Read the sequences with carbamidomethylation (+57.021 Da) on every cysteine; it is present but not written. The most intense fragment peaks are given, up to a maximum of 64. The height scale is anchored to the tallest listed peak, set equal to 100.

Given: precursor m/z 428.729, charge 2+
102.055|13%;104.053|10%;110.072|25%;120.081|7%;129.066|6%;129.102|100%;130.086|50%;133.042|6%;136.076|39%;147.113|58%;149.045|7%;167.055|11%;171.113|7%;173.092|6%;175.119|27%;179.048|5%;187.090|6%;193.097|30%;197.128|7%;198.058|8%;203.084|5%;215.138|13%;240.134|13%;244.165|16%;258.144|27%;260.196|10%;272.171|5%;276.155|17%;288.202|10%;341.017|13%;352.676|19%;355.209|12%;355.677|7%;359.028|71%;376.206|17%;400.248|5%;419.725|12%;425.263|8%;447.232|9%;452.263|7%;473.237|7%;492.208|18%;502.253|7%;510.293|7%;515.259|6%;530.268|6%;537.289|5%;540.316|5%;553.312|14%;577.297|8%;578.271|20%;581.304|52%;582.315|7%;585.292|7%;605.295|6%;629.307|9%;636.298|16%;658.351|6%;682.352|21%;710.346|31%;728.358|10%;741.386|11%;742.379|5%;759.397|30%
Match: PTRPEEK
Confidence: 99%
Mods: none | Formula: C36H61N11O13 | Theoretical neutral mass: 855.4450 Da | Bonds covered: 6 of 6 | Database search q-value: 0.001 | Protein's organism: Mus musculus | Termini: one end was not made by the enzyme | Order taken from the database: none
Peak annotations:
102.055  imm E
129.102  y1-H2O+
130.086  y1-NH3+
147.113  y1+
171.113  a2+
258.144  y2-H2O+
276.155  y2+
355.209  b3+
355.677  b6++
419.725  parent-H2O++
452.263  b4+
502.253  y4+
553.312  a5+
581.304  b5+
658.351  y5+
682.352  a6+
710.346  b6+
741.386  y6-H2O+
742.379  y6-NH3+
759.397  y6+

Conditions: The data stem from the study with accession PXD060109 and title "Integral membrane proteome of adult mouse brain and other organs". Sample species: Mus musculus. Sample details: genotype: wild type; material: heart; extract: integral membrane fraction (carbonate-extracted); time: adult. Enzyme used for proteolysis: trypsin.